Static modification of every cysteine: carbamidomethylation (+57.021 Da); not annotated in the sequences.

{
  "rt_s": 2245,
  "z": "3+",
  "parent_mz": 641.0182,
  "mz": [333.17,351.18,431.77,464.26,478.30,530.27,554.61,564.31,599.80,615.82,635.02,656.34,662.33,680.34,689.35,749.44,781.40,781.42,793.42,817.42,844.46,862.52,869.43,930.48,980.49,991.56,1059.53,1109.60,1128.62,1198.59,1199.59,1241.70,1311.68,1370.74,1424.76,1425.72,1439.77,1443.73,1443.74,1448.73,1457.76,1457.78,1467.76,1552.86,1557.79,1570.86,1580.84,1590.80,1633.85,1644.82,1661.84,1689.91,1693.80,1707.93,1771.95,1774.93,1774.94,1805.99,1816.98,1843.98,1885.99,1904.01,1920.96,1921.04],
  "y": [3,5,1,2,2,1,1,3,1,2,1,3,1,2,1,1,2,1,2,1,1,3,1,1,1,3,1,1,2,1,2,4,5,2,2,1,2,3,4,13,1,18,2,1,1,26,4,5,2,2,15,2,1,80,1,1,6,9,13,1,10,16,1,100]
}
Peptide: NVHLSEIHELRDFAIK
Posterior probability: 99%
Molecular formula: C86H137N25O25 | Theoretical neutral mass: 1920.0217 Da | Mass error: +5.7 ppm | Cleavages seen: 13 of 15 | Taxon: Chryseobacterium nematophagum | Precursor neutral mass: 1920.033 Da | Order not shown by the fragments: N1-V2, R11-D12
Ion assignments:
ion	m/z
b_3-H2O	333.17
b_3	351.18
y_7++	431.77
b_4	464.26
y_4	478.30
b_9++	530.27
precursor-H2O+++	635.02
b_11-NH3++	656.34
b_6-H2O	662.33
b_6	680.34
y_6	749.44
b_7	793.42
y_7	862.52
b_8	930.48
y_8	991.56
b_9	1059.53
y_9	1128.62
y_10	1241.70
b_11-NH3	1311.68
y_11	1370.74
b_12-H2O	1425.72
y_12-H2O	1439.77
b_12	1443.74
y_12	1457.78
y_13-H2O	1552.86
y_13	1570.86
b_13	1590.80
a_14	1633.85
b_14-NH3	1644.82
b_14	1661.84
y_14-H2O	1689.91
y_14	1707.93
b_15	1774.93
precursor	1921.04

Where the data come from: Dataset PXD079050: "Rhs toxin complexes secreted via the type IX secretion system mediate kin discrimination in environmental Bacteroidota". The analysed material came from Chryseobacterium nematophagum. Digestion was done with trypsin. Acquired on timsTOF HT.